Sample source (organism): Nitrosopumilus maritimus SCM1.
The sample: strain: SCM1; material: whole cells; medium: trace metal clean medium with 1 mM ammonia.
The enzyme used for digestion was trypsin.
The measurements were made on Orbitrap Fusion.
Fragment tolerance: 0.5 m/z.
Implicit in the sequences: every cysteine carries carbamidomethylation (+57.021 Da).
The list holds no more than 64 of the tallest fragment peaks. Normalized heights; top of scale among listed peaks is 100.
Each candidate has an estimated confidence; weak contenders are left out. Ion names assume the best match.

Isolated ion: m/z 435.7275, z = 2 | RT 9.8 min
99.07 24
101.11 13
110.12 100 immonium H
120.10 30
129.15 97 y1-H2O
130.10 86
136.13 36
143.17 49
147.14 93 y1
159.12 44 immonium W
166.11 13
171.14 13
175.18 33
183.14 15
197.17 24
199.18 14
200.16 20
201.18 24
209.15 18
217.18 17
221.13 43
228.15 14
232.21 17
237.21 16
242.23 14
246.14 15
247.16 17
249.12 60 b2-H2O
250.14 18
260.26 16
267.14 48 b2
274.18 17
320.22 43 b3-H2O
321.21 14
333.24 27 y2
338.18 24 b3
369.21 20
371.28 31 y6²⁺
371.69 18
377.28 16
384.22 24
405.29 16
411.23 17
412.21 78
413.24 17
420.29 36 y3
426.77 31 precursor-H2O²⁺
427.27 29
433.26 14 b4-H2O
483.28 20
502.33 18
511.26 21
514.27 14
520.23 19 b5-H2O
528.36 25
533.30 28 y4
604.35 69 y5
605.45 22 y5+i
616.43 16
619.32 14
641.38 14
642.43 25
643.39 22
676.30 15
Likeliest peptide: EHALSWK (99%)
Mods: none; Calculated mass: 869.4396 Da; Explained intensity: 42%; Backbone bonds with an ion: 6 of 6; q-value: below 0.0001; Protein's organism: Nitrosopumilus maritimus